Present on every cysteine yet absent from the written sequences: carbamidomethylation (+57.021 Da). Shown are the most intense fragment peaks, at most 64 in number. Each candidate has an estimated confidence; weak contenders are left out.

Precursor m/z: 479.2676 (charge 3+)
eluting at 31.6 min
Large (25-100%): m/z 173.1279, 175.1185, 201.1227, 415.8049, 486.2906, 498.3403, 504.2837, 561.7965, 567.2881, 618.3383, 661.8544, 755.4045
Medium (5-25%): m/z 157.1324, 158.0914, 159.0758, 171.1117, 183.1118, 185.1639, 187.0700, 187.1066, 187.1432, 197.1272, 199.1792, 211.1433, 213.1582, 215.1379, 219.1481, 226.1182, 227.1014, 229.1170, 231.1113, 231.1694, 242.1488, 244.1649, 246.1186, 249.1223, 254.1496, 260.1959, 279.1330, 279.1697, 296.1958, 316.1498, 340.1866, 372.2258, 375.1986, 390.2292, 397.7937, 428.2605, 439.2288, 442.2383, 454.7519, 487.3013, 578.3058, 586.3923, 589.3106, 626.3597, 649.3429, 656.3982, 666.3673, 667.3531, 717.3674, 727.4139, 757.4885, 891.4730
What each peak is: 175.1185: y(1), 666.3673: y(5), 390.2292: y(6)++, 454.7519: y(7)++, 504.2837: y(8)++, 561.7965: y(9)++, 618.3383: y(10)++, 661.8544: y(11)++, 201.1227: b(2), 158.0914: y(1)-NH3, 578.3058: y(4)-NH3, 649.3429: y(5)-NH3, 891.4730: y(7)-NH3, 183.1118: b(2)-H2O, 296.1958: b(3)-H2O, 173.1279: a(2), 229.1170: int LD, 316.1498: int SLD
Proposed sequence: LSLDVEIATYRR
Chance of being right: 0.99
Modifications: none
Theoretical neutral mass: 1434.7831 Da
Intensity explained: 48%
Bond coverage: 8 of 11
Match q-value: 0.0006
Neutral mass: 1434.781 Da
Order not fixed by the main ion series: A8-R11

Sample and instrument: The origin of the sample is Nicotiana benthamiana. The sample: material: leaf; treatment: AZD-8055 (TOR inhibitor); dose: 10 µM. Digestion enzyme: trypsin. The spectra come from Q Exactive, and fragmentation was by HCD.